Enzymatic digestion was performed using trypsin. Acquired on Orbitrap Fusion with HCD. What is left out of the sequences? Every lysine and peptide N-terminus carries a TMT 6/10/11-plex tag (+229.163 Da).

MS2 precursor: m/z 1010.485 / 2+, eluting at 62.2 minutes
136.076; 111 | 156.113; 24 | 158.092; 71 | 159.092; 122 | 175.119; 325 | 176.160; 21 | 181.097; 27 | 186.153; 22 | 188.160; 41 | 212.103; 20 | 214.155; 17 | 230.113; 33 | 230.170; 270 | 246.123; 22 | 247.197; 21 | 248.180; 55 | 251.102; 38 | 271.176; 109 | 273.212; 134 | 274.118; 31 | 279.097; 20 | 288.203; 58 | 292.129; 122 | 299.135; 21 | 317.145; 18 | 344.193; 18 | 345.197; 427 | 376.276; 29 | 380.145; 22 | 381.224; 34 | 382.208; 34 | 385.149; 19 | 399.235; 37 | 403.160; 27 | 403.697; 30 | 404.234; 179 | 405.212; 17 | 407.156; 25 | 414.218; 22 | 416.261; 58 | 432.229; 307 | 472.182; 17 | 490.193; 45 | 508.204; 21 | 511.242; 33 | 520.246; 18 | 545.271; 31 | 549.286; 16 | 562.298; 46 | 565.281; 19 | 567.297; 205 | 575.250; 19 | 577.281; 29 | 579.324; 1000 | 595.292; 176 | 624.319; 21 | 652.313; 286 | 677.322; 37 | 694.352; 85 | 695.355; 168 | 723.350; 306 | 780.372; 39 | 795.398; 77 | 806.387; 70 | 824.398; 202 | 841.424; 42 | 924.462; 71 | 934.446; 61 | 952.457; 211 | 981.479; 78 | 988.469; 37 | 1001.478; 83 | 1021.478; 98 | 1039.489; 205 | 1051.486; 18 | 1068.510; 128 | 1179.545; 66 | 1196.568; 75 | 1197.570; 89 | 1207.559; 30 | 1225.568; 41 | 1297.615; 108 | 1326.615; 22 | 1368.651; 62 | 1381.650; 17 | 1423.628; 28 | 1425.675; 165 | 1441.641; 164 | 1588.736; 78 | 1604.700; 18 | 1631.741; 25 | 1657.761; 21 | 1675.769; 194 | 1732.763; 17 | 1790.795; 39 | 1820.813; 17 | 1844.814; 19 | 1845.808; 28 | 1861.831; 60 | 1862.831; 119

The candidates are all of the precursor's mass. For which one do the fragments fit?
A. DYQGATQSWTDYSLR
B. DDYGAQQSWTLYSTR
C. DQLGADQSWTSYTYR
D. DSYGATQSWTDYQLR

D
How many b and y ions does each candidate match? 5 for A, 4 for B, 3 for C and 27 for D.

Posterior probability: 99%
Fragment matches:
- immonium Y, 136.076
- y1-NH3, 158.092
- immonium W, 159.092
- y1, 175.119
- int(TQ-H2O), 212.103
- int(TQ), 230.113
- cleaved tag, 230.170
- int(SW-CO), 246.123
- int(SY), 251.102
- y2-NH3, 271.176
- int(SW), 274.118
- int(DY), 279.097
- y2, 288.203
- int(YQ), 292.129
- int(TQS-H2O), 299.135
- int(TQS), 317.145
- b1, 345.197
- int(TDY), 380.145
- int(WTD-H2O), 385.149
- y3-NH3, 399.235
- int(WTD), 403.160
- a2, 404.234
- int(YQL), 405.212
- int(DYQ), 407.156
- b2-H2O, 414.218
- y3, 416.261
- b2, 432.229
- int(SWTD), 490.193
- int(TDYQ), 508.204
- y4-NH3, 562.298
- a3, 567.297
- b3-H2O, 577.281
- y4, 579.324
- b3, 595.292
- a4, 624.319
- b4, 652.313
- y5-NH3, 677.322
- y5, 694.352
- a5, 695.355
- b5, 723.350
- y6, 795.398
- b6-H2O, 806.387
- b6, 824.398
- a7, 924.462
- b7-H2O, 934.446
- b7, 952.457
- y7, 981.479
- precursor-H2O²⁺, 1001.478
- b8-H2O, 1021.478
- b8, 1039.489
- y8-NH3, 1051.486
- y8, 1068.510
- y9-NH3, 1179.545
- y9, 1196.568
- a9, 1197.570
- b9-H2O, 1207.559
- b9, 1225.568
- y10, 1297.615
- b10, 1326.615
- y11, 1368.651
- b11-H2O, 1423.628
- y12, 1425.675
- b11, 1441.641
- y13, 1588.736
- b12, 1604.700
- y14-H2O, 1657.761
- y14, 1675.769
- b13, 1732.763